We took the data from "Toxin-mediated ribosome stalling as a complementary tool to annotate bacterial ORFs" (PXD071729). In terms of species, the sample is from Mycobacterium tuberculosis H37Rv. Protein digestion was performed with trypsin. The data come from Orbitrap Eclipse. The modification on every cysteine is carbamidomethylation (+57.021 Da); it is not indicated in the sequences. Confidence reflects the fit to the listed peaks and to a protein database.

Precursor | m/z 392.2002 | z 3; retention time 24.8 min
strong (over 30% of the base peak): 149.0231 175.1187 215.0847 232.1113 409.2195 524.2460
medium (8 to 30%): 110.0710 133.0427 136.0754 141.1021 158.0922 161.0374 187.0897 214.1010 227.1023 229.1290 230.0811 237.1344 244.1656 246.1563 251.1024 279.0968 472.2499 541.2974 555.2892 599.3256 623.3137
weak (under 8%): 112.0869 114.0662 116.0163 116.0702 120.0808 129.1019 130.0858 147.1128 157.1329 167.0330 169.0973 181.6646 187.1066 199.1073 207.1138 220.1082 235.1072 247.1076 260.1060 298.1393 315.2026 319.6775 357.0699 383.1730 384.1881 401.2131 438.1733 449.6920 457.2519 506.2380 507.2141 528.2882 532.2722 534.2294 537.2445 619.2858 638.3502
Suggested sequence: VHNGEPPEAPK
Assignment confidence: 0.90
Alternative assignments: none in contention
Chemical formula: C51H79N15O17
Cleavages seen: 6 of 10
Protein: Serine/threonine-protein kinase PknB (pknB, P9WI81)
Protein positions: 276-286
Taxon: Mycobacterium tuberculosis
Observed mass: 1173.579 Da
Order not shown by the fragments: V1-H2, N3-E5, P7-E8
Peaks accounted for: 110.0710: immonium H | 129.1019: y1-H2O | 130.0858: y1-NH3 | 147.1128: y1 | 237.1344: b2 | 244.1656: y2 | 315.2026: y3 | 319.6775: y6++ | 537.2445: b5 | 541.2974: y5 | 638.3502: y6